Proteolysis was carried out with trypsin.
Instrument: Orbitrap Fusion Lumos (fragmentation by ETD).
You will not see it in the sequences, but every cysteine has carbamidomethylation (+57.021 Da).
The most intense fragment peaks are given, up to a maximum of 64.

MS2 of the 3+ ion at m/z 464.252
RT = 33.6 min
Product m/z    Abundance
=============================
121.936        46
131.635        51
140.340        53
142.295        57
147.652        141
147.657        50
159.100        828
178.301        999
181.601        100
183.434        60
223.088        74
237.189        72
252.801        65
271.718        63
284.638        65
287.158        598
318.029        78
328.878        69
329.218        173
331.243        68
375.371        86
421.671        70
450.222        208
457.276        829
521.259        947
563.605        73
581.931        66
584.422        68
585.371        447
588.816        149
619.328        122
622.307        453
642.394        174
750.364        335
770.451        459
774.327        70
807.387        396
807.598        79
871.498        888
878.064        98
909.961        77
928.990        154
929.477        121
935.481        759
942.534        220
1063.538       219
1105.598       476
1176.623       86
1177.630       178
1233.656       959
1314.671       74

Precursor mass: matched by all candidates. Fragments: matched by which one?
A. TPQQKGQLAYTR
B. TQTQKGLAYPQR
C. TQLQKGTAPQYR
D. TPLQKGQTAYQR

Answer: D, TPLQKGQTAYQR. Matched c and z ions stand at 4 for A, 4 for B, 4 for C and 20 for D.

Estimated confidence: near certain
Assigned peaks:
159.100 → z1
287.158 → z2
450.222 → z3
521.259 → z4
622.307 → z5
750.364 → z6
807.387 → z7
935.481 → z8
1063.538 → z9
1176.623 → z10
588.816 → z10^2+
329.218 → c3
457.276 → c4
585.371 → c5
642.394 → c6
770.451 → c7
871.498 → c8
942.534 → c9
1105.598 → c10
1233.656 → c11
1177.630 → z10+H